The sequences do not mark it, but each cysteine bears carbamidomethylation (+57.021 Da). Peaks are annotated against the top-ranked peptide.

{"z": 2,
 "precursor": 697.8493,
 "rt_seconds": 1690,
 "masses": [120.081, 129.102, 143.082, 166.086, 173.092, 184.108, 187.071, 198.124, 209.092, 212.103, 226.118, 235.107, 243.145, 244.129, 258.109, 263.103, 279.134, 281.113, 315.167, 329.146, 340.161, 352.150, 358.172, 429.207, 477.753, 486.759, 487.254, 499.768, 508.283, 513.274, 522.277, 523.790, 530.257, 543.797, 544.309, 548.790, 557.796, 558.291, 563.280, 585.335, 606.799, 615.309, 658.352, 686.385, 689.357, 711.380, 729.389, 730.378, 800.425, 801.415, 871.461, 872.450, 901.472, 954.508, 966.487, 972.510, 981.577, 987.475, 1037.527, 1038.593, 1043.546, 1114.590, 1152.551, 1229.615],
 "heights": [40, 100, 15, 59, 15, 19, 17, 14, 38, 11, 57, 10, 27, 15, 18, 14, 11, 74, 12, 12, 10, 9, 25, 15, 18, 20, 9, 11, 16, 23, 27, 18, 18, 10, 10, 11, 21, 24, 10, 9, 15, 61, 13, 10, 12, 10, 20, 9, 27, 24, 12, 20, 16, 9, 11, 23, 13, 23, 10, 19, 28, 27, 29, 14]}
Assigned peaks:
| m/z | ion |
|---|---|
| 120.081 | imm(F) |
| 143.082 | int. AA |
| 166.086 | y1 |
| 173.092 | int. AT |
| 187.071 | int. DA |
| 226.118 | b2-NH3 |
| 243.145 | b2 |
| 244.129 | int. KD |
| 258.109 | int. AAD |
| 263.103 | y2-H2O |
| 281.113 | y2 |
| 315.167 | int. KDA |
| 329.146 | int. AAAD |
| 340.161 | b3-H2O |
| 352.150 | y3 |
| 358.172 | b3 |
| 429.207 | b4 |
| 477.753 | b10-H2O^2 |
| 486.759 | b10^2 |
| 513.274 | b11-H2O^2 |
| 522.277 | b11^2 |
| 530.257 | b5 |
| 548.790 | b12-H2O^2 |
| 557.796 | b12^2 |
| 606.799 | b13-NH3^2 |
| 615.309 | b13^2 |
| 658.352 | b6 |
| 711.380 | b7-H2O |
| 729.389 | b7 |
| 800.425 | b8 |
| 901.472 | b9 |
| 954.508 | b10-H2O |
| 966.487 | y10 |
| 972.510 | b10 |
| 1037.527 | y11 |
| 1043.546 | b11 |
| 1114.590 | b12 |
| 1152.551 | y12 |
| 1229.615 | b13 |
Proposed peptide: NKDATKAATAAADF
Reliability: firm, 99%
Lower-ranked matches: none
PTMs: none; Theoretical neutral mass: 1393.6838 Da; Precursor mass error: +0.2 ppm; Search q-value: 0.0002; From protein: Serine-threonine kinase receptor-associated protein (STRAP, Q9Y3F4); Protein positions: 68-81; Species: Homo sapiens; Neutral mass: 1393.684 Da; Order not shown by the fragments: N1-K2

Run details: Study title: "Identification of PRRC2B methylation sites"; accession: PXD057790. Derived from Homo sapiens. Recorded for this sample: strain: HEK 293T; extract: chymotrypsin digest. Digest: chymotrypsin. Acquired on Q Exactive with HCD.